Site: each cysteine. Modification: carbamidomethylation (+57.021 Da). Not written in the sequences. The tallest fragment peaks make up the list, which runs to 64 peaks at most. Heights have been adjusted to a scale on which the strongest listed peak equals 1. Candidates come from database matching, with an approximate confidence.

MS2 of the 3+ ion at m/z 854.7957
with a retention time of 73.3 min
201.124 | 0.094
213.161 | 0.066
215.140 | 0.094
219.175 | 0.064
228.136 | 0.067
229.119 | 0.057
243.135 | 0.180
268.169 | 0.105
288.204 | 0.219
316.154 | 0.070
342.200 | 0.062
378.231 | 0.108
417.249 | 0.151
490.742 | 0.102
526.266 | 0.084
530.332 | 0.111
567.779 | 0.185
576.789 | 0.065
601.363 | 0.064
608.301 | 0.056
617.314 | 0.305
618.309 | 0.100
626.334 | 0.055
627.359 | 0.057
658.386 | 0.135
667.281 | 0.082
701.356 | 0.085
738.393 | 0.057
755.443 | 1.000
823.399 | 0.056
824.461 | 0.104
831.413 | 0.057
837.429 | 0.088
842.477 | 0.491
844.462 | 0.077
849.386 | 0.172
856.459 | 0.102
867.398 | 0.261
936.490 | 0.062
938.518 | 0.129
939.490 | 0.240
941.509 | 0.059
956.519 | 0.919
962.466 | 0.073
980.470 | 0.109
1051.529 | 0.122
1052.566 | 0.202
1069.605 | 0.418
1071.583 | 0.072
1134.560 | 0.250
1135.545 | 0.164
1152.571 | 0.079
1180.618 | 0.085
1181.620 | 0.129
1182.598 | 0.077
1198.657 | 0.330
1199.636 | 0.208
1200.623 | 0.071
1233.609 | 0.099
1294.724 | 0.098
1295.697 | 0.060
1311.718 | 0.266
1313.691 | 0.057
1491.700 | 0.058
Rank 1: LDSM[+15.9949]GFTVLATVLELNSPGAIELR
Confidence in the match: 99%
Lower-ranked matches: nothing close
Molecular formula: C113H188N28O37S
Precursor error: +9.4 ppm
Intensity explained: 73%
Bonds covered: 18 of 23
Protein: 11-beta-hydroxysteroid dehydrogenase type 2 (HSD11B2, P80365)
Location: 102-125
Species: Homo sapiens
Neutral mass: 2561.365 Da
Order taken from the database: L1-D2, M4-F6, T7-V8, L23-R24
Assigned peaks: 201.124 -> a2 | 213.161 -> int(VL) | 215.140 -> int(LE-CO) | 228.136 -> int(LN) | 229.119 -> b2 | 243.135 -> int(LE) | 288.204 -> y2 | 316.154 -> b3 | 378.231 -> y7^2 | 417.249 -> y3 | 530.332 -> y4 | 601.363 -> y5 | 658.386 -> y6 | 667.281 -> b6 | 755.443 -> y7 | 824.461 -> y8-H2O | 842.477 -> y8 | 849.386 -> b8-H2O | 867.398 -> b8 | 938.518 -> y9-H2O | 939.490 -> y9-NH3 | 956.519 -> y9 | 962.466 -> b9-H2O | 980.470 -> b9 | 1051.529 -> b10 | 1052.566 -> y10-NH3 | 1069.605 -> y10 | 1134.560 -> b11-H2O | 1152.571 -> b11 | 1180.618 -> y11-H2O | 1181.620 -> y11-NH3 | 1198.657 -> y11 | 1233.609 -> b12-H2O | 1294.724 -> y12-NH3 | 1311.718 -> y12

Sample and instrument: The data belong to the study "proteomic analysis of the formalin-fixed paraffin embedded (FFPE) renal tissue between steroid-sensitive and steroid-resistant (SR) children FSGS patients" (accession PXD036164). Taxon: Homo sapiens. Recorded for this sample: material: kidney biopsy, formalin-fixed paraffin-embedded; clinical group: focal segmental glomerulosclerosis (children). Enzyme: trypsin. Mass spectrometer Q Exactive HF, fragmentation HCD.